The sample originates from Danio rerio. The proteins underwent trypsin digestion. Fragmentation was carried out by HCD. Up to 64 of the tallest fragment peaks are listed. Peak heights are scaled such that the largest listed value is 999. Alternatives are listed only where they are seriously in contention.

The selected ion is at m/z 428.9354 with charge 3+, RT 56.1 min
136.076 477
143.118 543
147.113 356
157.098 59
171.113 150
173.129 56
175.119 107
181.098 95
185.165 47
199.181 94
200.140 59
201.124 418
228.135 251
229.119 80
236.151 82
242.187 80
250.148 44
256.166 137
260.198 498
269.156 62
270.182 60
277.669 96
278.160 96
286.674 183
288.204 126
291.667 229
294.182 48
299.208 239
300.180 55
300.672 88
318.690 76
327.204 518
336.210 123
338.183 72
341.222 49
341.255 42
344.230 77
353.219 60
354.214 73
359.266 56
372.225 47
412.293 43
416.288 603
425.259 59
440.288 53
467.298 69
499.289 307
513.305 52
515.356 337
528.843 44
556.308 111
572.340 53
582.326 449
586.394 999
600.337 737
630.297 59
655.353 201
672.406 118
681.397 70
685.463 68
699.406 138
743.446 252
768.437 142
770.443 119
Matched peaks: 147.11 y1; 260.20 y2; 359.27 y3; 416.29 y4; 515.36 y5; 586.39 y6; 685.46 y7; 528.84 y10++; 229.12 b2; 499.29 b4; 250.15 b4++; 600.34 b5; 300.67 b5++; 699.41 b6; 770.44 b7; 513.31 b10++; 242.19 y2-H2O; 341.26 y3-H2O; 353.22 b3-H2O; 582.33 b5-H2O; 291.67 b5-H2O++; 681.40 b6-H2O; 201.12 a2; 572.34 a5; 143.12 int. VA-CO; 157.10 int. VG; 171.11 int. VA; 228.14 int. AVG; 256.17 int. VGV; 270.18 int. VAV; 327.20 int. VAVG; 354.21 int. K[Methyl]QT-H2O; 372.23 int. K[Methyl]QT
Rank 1: DLK[Methyl]QTVAVGVIK (prob. 0.85)
Modified residues: methylation on K3; Molecular formula: C58H105N15O17; Matched intensity: 69%; Source protein: Elongation factor 1-alpha (eef1a1l3, Q7ZWA1); Taxon: Danio rerio; Stretches of unproven order: D1-L2, K3-Q4